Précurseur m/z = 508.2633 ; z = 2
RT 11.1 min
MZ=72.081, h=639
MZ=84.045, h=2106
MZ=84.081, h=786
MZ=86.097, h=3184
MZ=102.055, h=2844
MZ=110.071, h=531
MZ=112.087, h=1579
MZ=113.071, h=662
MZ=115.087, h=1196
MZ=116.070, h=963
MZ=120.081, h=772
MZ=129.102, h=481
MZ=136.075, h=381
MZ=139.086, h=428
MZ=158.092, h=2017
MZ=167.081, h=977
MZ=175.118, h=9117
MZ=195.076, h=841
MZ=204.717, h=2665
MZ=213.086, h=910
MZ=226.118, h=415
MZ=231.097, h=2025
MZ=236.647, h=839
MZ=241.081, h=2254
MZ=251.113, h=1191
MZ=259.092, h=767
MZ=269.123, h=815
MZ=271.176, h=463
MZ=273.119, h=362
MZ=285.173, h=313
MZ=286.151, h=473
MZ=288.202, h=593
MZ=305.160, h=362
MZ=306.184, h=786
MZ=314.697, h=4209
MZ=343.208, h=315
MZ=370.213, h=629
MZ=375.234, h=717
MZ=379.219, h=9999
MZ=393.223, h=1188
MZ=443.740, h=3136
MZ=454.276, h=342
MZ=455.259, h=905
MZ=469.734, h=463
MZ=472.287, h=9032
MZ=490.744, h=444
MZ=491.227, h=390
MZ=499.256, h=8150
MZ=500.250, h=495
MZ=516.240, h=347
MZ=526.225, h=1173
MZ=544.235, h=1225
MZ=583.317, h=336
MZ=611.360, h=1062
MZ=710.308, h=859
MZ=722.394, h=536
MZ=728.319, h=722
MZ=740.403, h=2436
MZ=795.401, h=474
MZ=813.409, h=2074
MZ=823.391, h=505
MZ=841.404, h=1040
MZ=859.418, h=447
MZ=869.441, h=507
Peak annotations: {"175.118": "y1", "288.202": "y2", "375.234": "y3", "472.287": "y4", "236.647": "y4^2+", "314.697": "y5^2+", "379.219": "y6^2+", "443.740": "y7^2+", "259.092": "b2", "544.235": "b4", "728.319": "b6", "841.404": "b7", "158.092": "y1-NH3", "271.176": "y2-NH3", "454.276": "y4-H2O", "455.259": "y4-NH3", "611.360": "y5-NH3", "306.184": "y5-NH3^2+", "740.403": "y6-NH3", "370.213": "y6-H2O^2+", "869.441": "y7-NH3", "241.081": "b2-H2O", "526.225": "b4-H2O", "710.308": "b6-H2O", "823.391": "b7-H2O", "102.055": "a1", "231.097": "a2", "516.240": "a4", "813.409": "a7", "499.256": "precursor-H2O^2+", "286.151": "internal ER", "84.045": "imm(E-H2O)", "86.097": "imm(L/I)", "112.087": "imm(R-NH3)"}
Best candidate: EEERPSLR (confidence 99%)
Formula: C41H70N14O16 | Theoretical neutral mass: 1014.5094 Da | Backbone bonds with an ion: 7 of 7 | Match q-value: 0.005 | From protein: Ribonuclease inhibitor (Rnh1, Q91VI7) | Cleavage: one end was not made by the enzyme | Order not shown by the fragments: none

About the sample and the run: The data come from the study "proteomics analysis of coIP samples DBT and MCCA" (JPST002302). The material is from Mus musculus. Experimental condition: genotype: wild type; treatment: IgG control pull-down. Protein digestion was performed with trypsin. Tandem mass spectra were obtained on Q Exactive by means of HCD fragmentation.